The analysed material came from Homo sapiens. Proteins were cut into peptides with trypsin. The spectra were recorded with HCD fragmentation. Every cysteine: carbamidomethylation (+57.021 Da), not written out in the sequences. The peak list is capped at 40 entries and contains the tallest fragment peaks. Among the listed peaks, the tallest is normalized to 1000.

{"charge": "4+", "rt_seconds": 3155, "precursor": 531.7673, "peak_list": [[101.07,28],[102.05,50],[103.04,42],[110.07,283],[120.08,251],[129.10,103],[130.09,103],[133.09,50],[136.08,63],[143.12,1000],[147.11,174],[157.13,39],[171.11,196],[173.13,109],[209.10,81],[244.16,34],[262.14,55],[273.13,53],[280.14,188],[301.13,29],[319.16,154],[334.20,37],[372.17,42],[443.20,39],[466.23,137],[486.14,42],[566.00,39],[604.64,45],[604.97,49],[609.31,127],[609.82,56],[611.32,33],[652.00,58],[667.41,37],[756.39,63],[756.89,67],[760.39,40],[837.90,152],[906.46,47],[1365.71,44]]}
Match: GLAAHYFFPRQPCIFGDK (confidence 0.99)
Mods: only the fixed ones | Molecular formula: C100H142N26O24S | Calculated mass: 2123.0411 Da | Share of listed intensity explained: 79% | Backbone bonds with an ion: 9 of 17 | Protein: AP-3 complex subunit beta-1 (AP3B1, O00203) | Location: 881-898 | Species: Homo sapiens | Observed mass: 2123.040 Da | Order not fixed by the main ion series: G1-L2, P9-I14
Ion assignments:
101.07,imm. Q
110.07,imm. H
120.08,imm. F
129.10,y1-H2O
130.09,y1-NH3
136.08,imm. Y
143.12,a2
147.11,y1
171.11,b2
209.10,internal-AH
262.14,y2
280.14,internal-AAH
319.16,y3
372.17,internal-AHY
443.20,internal-AAHY
466.23,y4
604.64,y14^3
609.31,y10^2
756.39,y12^2
756.89,y12^2 M+1
837.90,y13^2